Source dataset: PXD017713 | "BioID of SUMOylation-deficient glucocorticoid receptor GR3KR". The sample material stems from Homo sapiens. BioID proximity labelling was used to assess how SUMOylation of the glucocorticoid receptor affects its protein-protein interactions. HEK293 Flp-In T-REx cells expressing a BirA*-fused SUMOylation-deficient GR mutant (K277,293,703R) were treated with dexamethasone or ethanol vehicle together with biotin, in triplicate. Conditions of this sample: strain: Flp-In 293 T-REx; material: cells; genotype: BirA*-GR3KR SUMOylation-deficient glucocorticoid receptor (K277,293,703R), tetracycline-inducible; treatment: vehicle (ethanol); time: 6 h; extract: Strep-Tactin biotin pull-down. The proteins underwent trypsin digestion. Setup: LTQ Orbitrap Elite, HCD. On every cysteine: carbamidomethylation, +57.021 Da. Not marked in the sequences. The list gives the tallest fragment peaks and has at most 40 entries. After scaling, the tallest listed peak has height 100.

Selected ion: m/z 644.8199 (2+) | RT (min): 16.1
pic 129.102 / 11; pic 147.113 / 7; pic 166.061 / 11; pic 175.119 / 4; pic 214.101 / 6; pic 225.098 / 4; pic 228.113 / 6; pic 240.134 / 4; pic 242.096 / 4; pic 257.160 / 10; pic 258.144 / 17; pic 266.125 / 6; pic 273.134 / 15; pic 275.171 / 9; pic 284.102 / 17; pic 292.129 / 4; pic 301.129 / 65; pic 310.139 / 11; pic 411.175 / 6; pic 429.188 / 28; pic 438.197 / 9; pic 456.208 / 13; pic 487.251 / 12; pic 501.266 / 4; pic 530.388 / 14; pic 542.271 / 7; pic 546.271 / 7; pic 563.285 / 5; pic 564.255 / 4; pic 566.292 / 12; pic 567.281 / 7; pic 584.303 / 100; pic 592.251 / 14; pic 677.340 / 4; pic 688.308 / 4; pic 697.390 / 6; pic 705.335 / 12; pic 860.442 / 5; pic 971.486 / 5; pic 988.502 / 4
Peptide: YHQYIPPDQK, probability 99%
Theoretical neutral mass: 1287.6248 Da
Mass error: +0.4 ppm
Matched intensity: 80%
Backbone bonds with an ion: 8 of 9
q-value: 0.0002
Explained peaks: {"y1-H2O": 129.102, "y1": 147.113, "y2-H2O": 257.160, "y2-NH3": 258.144, "HQ internal": 266.125, "a2": 273.134, "y2": 275.171, "QY internal": 292.129, "b2": 301.129, "PPD internal": 310.139, "b3-H2O": 411.175, "b3": 429.188, "PPDQ internal": 438.197, "y4": 487.251, "HQYI internal": 542.271, "y9++": 563.285, "a4": 564.255, "y5-H2O": 566.292, "y5-NH3": 567.281, "y5": 584.303, "b4": 592.251, "a5": 677.340, "b5-NH3": 688.308, "y6": 697.390, "b5": 705.335, "y8-NH3": 971.486, "y8": 988.502}